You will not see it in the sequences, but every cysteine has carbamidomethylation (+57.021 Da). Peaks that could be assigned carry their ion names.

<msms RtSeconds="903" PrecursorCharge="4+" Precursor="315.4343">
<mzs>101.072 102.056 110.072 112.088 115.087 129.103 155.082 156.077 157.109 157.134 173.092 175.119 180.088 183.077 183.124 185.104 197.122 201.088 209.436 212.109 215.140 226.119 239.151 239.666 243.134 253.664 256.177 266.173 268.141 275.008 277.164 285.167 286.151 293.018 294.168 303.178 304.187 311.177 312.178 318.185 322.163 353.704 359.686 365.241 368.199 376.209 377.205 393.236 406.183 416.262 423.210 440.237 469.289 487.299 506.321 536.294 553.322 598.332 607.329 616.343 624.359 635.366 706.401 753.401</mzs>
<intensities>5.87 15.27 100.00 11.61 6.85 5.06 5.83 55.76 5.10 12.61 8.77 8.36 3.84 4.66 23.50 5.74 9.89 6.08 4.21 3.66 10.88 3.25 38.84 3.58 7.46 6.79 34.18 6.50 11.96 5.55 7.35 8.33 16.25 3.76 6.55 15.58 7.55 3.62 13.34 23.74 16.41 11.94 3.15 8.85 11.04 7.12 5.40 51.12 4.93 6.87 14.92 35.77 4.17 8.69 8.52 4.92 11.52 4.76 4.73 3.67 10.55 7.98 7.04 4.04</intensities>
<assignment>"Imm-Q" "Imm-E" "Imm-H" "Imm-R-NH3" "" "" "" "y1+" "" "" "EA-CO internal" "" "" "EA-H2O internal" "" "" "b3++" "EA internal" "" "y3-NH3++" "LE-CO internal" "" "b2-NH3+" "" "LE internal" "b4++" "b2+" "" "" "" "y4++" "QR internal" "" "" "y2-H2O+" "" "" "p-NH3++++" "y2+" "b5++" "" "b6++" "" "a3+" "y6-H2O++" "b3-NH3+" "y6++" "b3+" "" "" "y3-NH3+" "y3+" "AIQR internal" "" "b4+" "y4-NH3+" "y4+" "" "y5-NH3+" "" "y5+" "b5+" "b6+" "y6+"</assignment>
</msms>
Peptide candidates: {"VRHLEAIQRH": 0.99}
Formula: C54H91N21O14; Error: +2.1 ppm; Stretches of unproven order: V1-R2

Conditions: The sample derives from Macrostomum lignano. Sample details: strain: DV1; material: tail tissue; extract: deglycosylated. Proteins were digested with Lys-N. Fragmentation was carried out by HCD, with Q Exactive as the instrument.